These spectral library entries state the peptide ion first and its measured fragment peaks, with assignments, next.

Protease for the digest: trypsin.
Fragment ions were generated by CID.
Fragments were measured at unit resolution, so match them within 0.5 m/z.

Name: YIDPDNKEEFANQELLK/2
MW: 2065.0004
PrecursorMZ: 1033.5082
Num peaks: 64
351.23 2
439.21 1
455.62 1
604.01 2
640.38 2
648.62 1
674.92 3 y11^2+
713.15 2
731.91 2
732.59 4
739.46 2
742.89 2
744.54 2 y6
747.97 3
765.02 3
780.92 2
782.66 2
793.52 2
811.71 2
815.65 2
820.78 4
821.51 2
829.37 20 b7-17
829.99 4
838.22 100 y14^2+
839.20 2
847.69 7
860.64 2
887.29 4
890.72 2
895.54 9 y15^2+
903.93 3
914.20 1
951.95 2
952.68 5
957.58 2 b8-18
960.91 7
962.43 7 y8
963.76 5
975.72 2
1015.68 5
1025.00 8
1025.90 2
1091.68 2 y9
1092.86 3
1104.55 6 b9
1156.12 2
1220.71 7 y10
1221.57 5 y10 M+1
1253.84 2
1322.21 1
1323.27 3
1348.93 3 y11
1380.31 2
1402.57 2
1418.51 2 b12-18
1436.79 2
1445.56 3
1462.92 7 y12
1463.89 2 y12 M+1
1511.54 1
1528.90 2
1693.76 2 b14
1790.04 2
Probability correct: 0.99